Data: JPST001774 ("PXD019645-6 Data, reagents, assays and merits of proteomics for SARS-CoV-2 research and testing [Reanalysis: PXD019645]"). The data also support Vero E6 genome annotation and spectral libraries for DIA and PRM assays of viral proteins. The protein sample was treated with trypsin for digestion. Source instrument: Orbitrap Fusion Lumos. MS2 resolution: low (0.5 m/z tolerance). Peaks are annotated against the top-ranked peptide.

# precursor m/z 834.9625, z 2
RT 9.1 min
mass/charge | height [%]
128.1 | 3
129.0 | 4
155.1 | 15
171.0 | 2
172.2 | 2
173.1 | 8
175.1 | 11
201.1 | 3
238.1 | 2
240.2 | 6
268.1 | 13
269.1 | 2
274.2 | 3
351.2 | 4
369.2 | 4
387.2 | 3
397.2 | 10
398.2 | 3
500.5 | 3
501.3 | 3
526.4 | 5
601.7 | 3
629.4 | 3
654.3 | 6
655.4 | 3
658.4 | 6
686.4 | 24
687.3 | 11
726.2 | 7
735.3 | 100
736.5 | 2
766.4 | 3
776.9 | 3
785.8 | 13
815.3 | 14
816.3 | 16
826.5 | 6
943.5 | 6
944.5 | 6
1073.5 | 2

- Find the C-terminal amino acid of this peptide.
  Arginine [R].

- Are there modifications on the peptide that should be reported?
  No modifications to list.

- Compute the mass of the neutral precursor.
  Applying (m/z − 1.00728) × 2 yields 1667.910 Da.

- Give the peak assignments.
  175.1 y1 +R
274.2 y2 +V
387.2 y3 +L
500.5 y4 +L
629.4 y5 +E
686.4 y6 +G
815.3 y7 +E
943.5 y8 +K
735.3 y13 2+
785.8 y14 2+ +T
201.1 b2 +VT
726.2 b7
369.2 y3-H2O
173.1 a2
687.3 y6 isotope

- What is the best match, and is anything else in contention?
  VTPGLEEKEGELLVR
Certainty: very strong
Lower-ranked matches: none found

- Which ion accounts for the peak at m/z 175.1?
  mz=175.1; ion=y1; description=the last residue (R), charge 1+

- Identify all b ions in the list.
  b2 and b7.

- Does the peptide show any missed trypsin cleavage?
  Missed sites: 1, after K8.

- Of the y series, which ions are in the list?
  y1, y2, y3, y4, y5, y6, y7, y8, y13 and y14.